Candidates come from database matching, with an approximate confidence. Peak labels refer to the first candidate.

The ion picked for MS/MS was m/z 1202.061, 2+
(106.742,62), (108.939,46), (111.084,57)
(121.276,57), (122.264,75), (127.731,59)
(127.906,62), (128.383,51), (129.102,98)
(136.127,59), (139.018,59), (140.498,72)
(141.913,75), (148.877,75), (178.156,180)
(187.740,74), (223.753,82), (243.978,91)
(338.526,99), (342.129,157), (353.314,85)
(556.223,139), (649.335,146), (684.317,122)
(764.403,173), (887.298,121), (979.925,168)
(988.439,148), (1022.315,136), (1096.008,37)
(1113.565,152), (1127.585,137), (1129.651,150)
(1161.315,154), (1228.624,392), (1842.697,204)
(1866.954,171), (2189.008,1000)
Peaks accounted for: 342.129 -> int PDE, 556.223 -> b5+, 764.403 -> y7+, 1127.585 -> y10+, 1228.624 -> y11+, 2189.008 -> b20+
Likeliest peptide: VDPDEGENGYVTYSIANLNHVP [60%]

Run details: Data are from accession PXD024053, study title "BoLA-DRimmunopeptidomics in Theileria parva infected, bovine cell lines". The specimen is from Bos taurus. The samples were not digested with a protease.